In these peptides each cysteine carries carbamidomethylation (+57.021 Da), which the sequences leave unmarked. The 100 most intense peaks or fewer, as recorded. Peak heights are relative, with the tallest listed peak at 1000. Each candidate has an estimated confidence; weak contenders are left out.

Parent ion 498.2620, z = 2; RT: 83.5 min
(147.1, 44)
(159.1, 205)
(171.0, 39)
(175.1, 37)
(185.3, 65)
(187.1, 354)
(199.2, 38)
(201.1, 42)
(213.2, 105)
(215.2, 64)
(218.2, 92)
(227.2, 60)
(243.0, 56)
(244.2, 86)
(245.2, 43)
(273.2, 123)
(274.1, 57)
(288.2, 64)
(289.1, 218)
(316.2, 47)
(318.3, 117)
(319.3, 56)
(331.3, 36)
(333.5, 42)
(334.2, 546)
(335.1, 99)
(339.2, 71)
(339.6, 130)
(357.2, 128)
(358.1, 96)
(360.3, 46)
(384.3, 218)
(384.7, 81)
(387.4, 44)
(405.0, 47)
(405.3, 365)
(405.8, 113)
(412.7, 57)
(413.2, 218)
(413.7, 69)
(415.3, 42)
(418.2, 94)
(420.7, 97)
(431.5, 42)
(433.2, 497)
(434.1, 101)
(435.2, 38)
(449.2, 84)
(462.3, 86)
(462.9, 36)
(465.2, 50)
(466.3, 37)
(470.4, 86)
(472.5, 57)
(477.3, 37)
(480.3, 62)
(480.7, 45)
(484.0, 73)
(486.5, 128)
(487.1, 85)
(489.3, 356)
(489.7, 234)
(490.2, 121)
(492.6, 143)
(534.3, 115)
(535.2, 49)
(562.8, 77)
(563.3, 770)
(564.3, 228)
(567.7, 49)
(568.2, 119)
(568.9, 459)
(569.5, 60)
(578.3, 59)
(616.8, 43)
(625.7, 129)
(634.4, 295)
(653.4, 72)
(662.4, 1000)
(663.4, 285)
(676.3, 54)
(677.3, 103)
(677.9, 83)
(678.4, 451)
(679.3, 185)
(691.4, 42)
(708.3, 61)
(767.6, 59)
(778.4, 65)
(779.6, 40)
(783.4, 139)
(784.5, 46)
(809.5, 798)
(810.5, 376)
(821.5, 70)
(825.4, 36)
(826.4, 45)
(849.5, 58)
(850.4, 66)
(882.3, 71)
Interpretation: DAFVTMLAK (0.99)
Mods: none
Elemental formula: C45H74N10O13S
Calculated mass: 994.5158 Da
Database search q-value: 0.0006
Source protein: SEC7 domain-containing protein (AB1Y20_019404, A0AB34JSI1)
Protein positions: 825-833
Taxon: Prymnesium parvum
Neutral mass: 994.509 Da
Order not shown by the fragments: D1-A2
Peaks accounted for:
| m/z | ion |
|---|---|
| 147.1 | y1 |
| 159.1 | a2 |
| 187.1 | b2 |
| 218.2 | y2 |
| 316.2 | b3-H2O |
| 331.3 | y3 |
| 334.2 | b3 |
| 405.3 | y7^2+ |
| 415.3 | b4-H2O |
| 433.2 | b4 |
| 434.1 | b4 isotope |
| 462.3 | y4 |
| 489.3 | precursor-H2O^2+ |
| 534.3 | b5 |
| 535.2 | b5 isotope |
| 563.3 | y5 |
| 564.3 | y5 isotope |
| 662.4 | y6 |
| 663.4 | y6 isotope |
| 778.4 | b7 |
| 809.5 | y7 |
| 810.5 | y7 isotope |
| 821.5 | a8 |
| 849.5 | b8 |

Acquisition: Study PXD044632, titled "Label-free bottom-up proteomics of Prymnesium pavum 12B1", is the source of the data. Sample from Prymnesium parvum. Recorded for this sample: strain: 12B1; material: lyophilized cell pellet; extract: tryptic peptides (urea/SDS lysate). Enzyme: trypsin. Note that the data were acquired on Orbitrap Fusion with CID fragmentation. Fragment masses are of low resolution, good to about 0.5 m/z.